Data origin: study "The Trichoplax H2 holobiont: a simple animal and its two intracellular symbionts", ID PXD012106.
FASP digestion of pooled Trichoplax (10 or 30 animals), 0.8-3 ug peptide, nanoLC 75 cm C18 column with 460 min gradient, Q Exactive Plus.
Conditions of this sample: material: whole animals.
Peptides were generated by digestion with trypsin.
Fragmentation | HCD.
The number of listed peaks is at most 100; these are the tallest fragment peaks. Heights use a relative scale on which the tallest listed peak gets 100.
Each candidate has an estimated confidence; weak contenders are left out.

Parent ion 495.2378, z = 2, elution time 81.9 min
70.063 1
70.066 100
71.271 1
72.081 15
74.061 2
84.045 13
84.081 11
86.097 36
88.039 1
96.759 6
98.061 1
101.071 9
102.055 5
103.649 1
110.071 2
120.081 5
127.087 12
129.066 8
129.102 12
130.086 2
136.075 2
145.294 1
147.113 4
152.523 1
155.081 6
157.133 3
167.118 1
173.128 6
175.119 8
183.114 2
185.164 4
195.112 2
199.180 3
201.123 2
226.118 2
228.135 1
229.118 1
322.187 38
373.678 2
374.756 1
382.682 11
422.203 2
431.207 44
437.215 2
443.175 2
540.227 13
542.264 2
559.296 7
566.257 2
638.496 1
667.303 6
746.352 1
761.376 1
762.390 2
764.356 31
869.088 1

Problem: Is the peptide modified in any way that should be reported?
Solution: No, there is none to report.

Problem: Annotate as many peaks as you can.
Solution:
y1 +R 175.12
y2 +F 322.19
y3 +D 437.22
y4 +E 566.26
y5 +T 667.30
y6 +P 764.36
y6^2 382.68
y7^2 +P 431.21
b2 +AG 129.07
b3 +P 226.12
y6-H2O 746.35
y6-H2O^2 373.68
y7-H2O^2 422.20
a2 101.07
internal-GP-CO 127.09
internal-GP 155.08
internal-PP-CO 167.12
internal-PP 195.11
internal-PTED 443.18
internal-PPTED 540.23
imm(P) 70.07
imm(T) 74.06
imm(E-H2O) 84.05
imm(D) 88.04
imm(E) 102.06
imm(F) 120.08

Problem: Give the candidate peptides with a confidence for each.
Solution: AGPPTEDFR
Confidence in the match: 0.99

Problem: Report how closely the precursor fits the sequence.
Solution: The error is -0.4 ppm relative to the theoretical m/z of 495.2380.

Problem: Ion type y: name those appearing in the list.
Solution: y1, y2, y3, y4, y5, y6 and y7.

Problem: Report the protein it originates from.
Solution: RRM domain-containing protein (TRIADDRAFT_53556, B3RPI6, Trichoplax adhaerens), residues 203 to 211.

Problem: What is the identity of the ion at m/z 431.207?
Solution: The peak at m/z 431.207 is assigned to y7^2, which represents the last 7 residues (PPTEDFR), charge 2+.